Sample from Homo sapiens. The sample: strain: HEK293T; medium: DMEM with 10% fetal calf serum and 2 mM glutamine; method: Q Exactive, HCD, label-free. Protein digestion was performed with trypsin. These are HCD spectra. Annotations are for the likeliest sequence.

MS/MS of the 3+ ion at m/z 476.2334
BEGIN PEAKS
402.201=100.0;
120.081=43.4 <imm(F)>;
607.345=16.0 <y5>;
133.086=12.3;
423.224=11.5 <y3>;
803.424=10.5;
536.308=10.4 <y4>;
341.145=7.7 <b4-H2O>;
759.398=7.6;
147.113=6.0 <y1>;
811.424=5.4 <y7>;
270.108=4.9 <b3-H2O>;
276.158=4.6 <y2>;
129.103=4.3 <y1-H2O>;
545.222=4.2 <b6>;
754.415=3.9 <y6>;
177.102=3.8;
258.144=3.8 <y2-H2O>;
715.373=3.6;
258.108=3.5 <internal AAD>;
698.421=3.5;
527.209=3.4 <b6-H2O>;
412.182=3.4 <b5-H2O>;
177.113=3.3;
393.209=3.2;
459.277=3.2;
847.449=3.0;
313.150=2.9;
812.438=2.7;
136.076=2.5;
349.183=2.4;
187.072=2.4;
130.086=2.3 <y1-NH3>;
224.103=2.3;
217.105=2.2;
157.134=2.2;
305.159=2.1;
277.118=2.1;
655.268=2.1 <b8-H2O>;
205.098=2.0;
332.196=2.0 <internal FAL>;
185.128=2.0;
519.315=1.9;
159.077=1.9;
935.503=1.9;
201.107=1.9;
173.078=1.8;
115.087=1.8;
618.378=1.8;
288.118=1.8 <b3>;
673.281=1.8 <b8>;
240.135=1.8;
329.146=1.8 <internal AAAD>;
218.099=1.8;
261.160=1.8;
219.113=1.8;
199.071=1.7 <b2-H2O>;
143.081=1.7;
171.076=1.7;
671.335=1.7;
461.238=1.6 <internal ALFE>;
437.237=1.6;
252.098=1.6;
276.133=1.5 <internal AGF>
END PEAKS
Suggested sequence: ESAAADAGFALFEK
Assignment confidence: firm, 99%
Calculated monoisotopic mass: 1425.6776 Da | Intensity explained: 42% | From protein: RNA-binding protein 5 (RBM5, P52756) | Species: Homo sapiens | Observed mass: 1425.678 Da | Residues whose order the peaks leave open: E1-A3, A4-D6